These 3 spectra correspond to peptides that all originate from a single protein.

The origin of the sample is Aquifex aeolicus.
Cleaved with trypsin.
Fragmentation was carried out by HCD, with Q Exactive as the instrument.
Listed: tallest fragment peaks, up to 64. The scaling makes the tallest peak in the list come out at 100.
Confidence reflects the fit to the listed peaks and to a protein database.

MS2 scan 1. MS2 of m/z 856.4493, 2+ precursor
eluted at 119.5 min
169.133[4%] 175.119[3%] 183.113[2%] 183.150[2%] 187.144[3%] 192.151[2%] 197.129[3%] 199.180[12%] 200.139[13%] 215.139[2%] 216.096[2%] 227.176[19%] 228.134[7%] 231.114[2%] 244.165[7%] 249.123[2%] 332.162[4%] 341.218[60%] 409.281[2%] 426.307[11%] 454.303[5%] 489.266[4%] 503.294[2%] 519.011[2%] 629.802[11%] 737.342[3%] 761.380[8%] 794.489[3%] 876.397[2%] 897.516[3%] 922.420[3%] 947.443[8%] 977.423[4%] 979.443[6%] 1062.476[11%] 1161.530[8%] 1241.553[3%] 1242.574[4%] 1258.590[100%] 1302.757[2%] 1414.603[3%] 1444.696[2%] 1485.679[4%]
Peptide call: LLNIPVDADEETLNR (prob. 0.99)
Marked peaks: 169.133: int(PV-CO), 175.119: y1, 187.144: int(TL-CO), 197.129: int(PV), 199.180: a2, 200.139: int(LN-CO), 215.139: int(TL), 227.176: b2, 228.134: int(LN), 341.218: b3, 426.307: a4, 454.303: b4, 503.294: y4, 629.802: y11 2+, 761.380: y6, 947.443: y8, 1062.476: y9, 1161.530: y10, 1258.590: y11

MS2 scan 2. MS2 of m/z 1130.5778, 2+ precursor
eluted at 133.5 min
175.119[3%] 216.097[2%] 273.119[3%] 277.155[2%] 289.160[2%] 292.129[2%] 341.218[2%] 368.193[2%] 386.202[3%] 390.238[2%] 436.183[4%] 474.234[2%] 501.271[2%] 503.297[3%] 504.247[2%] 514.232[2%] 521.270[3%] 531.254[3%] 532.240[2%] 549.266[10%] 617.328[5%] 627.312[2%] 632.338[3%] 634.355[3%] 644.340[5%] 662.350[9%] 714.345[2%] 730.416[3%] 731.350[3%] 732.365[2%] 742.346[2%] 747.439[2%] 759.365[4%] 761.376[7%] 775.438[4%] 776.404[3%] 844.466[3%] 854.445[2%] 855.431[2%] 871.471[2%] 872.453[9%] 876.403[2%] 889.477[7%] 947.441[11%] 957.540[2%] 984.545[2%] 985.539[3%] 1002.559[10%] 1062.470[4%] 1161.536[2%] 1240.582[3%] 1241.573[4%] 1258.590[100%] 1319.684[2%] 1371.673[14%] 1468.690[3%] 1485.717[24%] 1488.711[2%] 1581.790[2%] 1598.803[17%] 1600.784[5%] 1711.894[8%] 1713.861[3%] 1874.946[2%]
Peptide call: IGSQYLLNIPVDADEETLNR (prob. 0.99)
Marked peaks: 175.119: y1, 216.097: int(SQ), 273.119: int(GSQ), 277.155: int(YL), 289.160: y2, 292.129: int(QY), 341.218: int(LLN), 368.193: b4-H2O, 386.202: b4, 390.238: int(YLL), 436.183: int(GSQY), 503.297: y4, 521.270: a5, 531.254: b5-H2O, 532.240: b5-NH3, 549.266: b5, 632.338: y5, 634.355: a6, 644.340: b6-H2O, 662.350: b6, 747.439: a7, 761.376: y6, 775.438: b7, 871.471: b8-H2O, 872.453: b8-NH3, 876.403: y7, 889.477: b8, 947.441: y8, 984.545: b9-H2O, 985.539: b9-NH3, 1002.559: b9, 1062.470: y9, 1161.536: y10, 1240.582: y11-H2O, 1241.573: y11-NH3, 1258.590: y11, 1371.673: y12, 1468.690: y13-NH3, 1485.717: y13, 1581.790: y14-NH3, 1598.803: y14, 1711.894: y15, 1874.946: y16

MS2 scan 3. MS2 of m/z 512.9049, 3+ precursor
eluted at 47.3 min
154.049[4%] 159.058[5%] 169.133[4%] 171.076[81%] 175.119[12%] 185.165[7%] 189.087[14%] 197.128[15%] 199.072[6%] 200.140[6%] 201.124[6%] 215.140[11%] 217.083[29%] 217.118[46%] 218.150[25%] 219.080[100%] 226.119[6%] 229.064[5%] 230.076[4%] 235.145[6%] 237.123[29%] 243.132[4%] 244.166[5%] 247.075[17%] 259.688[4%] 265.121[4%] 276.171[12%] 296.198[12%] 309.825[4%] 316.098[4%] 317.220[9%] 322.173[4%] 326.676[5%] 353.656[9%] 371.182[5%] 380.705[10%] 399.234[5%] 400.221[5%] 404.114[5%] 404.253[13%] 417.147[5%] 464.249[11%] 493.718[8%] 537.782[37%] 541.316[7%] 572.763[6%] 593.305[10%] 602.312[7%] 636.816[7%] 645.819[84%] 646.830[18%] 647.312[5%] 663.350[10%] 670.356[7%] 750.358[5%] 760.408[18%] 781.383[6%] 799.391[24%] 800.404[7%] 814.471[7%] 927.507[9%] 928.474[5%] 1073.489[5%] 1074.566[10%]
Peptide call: DMSEFKEEHSVAK (prob. 0.99)
Marked peaks: 189.087: int(SE-CO), 199.072: int(SE-H2O), 200.140: y2-H2O, 201.124: y2-NH3, 217.083: int(SE), 218.150: y2, 219.080: a2, 229.064: b2-H2O, 247.075: b2, 276.171: int(FK), 316.098: b3-H2O, 317.220: y3, 326.676: y6-H2O 2+, 404.253: y4, 464.249: y8 2+, 537.782: y9 2+, 541.316: y5, 593.305: y10-H2O 2+, 602.312: y10 2+, 636.816: y11-H2O 2+, 645.819: y11 2+, 670.356: y6, 781.383: y7-H2O, 799.391: y7, 927.507: y8, 1074.566: y9

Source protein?
Chaperone protein ClpB (clpB, O67588).

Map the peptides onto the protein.
DMSEFKEEHSVAK (754-766), IGSQYLLNIPVDADEETLNR (841-860), LLNIPVDADEETLNR (846-860).

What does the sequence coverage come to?
They account for 33 of the protein's 1006 residues (3%).